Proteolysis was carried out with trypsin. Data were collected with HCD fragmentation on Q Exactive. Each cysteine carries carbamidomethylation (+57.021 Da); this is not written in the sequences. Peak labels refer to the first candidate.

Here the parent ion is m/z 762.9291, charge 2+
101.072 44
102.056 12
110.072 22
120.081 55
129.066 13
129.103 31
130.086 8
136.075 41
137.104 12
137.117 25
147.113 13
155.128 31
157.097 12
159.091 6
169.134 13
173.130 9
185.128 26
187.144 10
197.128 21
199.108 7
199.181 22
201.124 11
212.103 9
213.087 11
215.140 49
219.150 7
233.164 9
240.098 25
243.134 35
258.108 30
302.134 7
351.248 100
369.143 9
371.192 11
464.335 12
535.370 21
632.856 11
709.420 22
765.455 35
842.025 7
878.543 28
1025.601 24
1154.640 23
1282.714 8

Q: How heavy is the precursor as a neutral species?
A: (m/z − 1.00728) × 2 = 1523.844 Da.

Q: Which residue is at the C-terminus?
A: Lysine, K.

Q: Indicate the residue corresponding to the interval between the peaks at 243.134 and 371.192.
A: The observed gap, 128.058, agrees with the residue mass of glutamine (Q), 128.059.

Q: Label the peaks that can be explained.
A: y1+ (155.128), y3+ (351.248), y4+ (464.335), y5+ (535.370), y7+ (765.455), y8+ (878.543), y9+ (1025.601), y10+ (1154.640), y11+ (1282.714), b2+ (243.134), b3+ (371.192), y1-H2O+ (137.117), y11-H2O++ (632.856), a2+ (215.140), int(PV-CO) (169.134), int(AL) (185.128), int(PV) (197.128), int(EQ-H2O) (240.098), int(EQ) (258.108), int(TEA) (302.134), immonium Q (101.072), immonium E (102.056), immonium F (120.081)

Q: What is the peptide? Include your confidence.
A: IEQEFLTEALPVK[+8.0142] (0.99)

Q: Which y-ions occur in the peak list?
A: y1, y3, y4, y5, y7, y8, y9, y10 and y11.